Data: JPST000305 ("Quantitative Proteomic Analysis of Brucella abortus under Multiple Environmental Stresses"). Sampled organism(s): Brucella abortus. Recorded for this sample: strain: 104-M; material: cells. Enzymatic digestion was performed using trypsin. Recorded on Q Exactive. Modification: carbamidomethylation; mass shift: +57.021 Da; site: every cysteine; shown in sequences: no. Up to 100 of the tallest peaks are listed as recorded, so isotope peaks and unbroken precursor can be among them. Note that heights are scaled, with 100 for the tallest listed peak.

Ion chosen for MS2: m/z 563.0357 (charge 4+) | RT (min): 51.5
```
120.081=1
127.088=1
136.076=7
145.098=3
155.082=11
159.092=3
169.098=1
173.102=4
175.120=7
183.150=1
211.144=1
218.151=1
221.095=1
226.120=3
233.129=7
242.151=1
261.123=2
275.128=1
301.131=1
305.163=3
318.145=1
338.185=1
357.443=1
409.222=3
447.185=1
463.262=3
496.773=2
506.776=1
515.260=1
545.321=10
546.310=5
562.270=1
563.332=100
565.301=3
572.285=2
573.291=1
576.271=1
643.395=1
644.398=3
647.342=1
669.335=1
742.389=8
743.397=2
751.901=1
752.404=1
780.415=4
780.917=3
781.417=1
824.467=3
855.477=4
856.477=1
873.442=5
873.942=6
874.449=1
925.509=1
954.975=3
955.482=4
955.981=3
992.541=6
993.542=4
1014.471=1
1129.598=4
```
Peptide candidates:
1) ATAPYGEGPLYHHIGLYAYR, 0.99
Chemical formula: C106H149N27O28 | Precursor mass error: +3.2 ppm | Protein: 3-deoxy-manno-octulosonate cytidylyltransferase (kdsB, Q57FX6) | Location: 168-187 | Protein's organism: Brucella abortus | Neutral mass: 2248.114 Da
Assignments: immonium Y at 136.076, a2 at 145.098, b2-H2O at 155.082, int AP at 169.098, y1 at 175.120, int PL-CO at 183.150, int PL at 211.144, int YG at 221.095, b3-H2O at 226.120, int PY-CO at 233.129, int PY at 261.123, int HH at 275.128, int YH at 301.131, int PYG at 318.145, y2 at 338.185, y3 at 409.222, y8++ at 496.773, y9++ at 565.301, y4 at 572.285, y4 13C at 573.291, y17+++ at 669.335, y6 at 742.389, y6 13C at 743.397, y12++ at 751.901, y12++ 13C at 752.404, y13++ at 780.415, y13++ 13C at 780.917, y13++ 13C2 at 781.417, y7 at 855.477, y7 13C at 856.477, y15++ at 873.442, y15++ 13C at 873.942, y15++ 13C2 at 874.449, y16++ at 954.975, y16++ 13C at 955.482, y16++ 13C2 at 955.981, y8 at 992.541, y8 13C at 993.542, y9 at 1129.598